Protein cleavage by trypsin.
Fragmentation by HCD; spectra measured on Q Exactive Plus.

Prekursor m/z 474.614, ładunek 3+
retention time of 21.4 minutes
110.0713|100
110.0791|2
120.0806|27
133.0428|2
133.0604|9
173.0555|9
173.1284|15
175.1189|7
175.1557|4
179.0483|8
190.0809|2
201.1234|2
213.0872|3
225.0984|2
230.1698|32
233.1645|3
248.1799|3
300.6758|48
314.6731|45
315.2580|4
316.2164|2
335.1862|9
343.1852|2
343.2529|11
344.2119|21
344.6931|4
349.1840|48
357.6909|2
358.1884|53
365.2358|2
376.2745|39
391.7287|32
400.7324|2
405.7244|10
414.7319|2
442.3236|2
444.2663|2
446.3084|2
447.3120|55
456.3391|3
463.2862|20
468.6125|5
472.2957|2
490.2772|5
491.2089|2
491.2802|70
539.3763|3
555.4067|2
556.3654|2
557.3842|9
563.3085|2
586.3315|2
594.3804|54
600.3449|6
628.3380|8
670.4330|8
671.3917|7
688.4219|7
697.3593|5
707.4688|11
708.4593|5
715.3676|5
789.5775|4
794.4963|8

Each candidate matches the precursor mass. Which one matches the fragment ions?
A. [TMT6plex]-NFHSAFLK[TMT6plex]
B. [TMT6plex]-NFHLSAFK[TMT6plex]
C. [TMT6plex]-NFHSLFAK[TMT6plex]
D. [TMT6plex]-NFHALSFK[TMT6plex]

C

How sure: confident, 99%
Explained peaks: imm H (110.0713); imm F (120.0806); internal SL-CO (173.1284); internal SL (201.1234); internal HS (225.0984); intact tag (230.1698); b3++ (314.6731); a1 (316.2164); b1 (344.2119); b4-H2O++ (349.1840); b4++ (358.1884); y1 (376.2745); b5-H2O++ (405.7244); b5++ (414.7319); y2 (447.3120); a2 (463.2862); p-H2O+++ (468.6125); b2 (491.2802); y3 (594.3804); a3 (600.3449); b3 (628.3380); b4-H2O (697.3593); y4 (707.4688); b4 (715.3676); y5 (794.4963)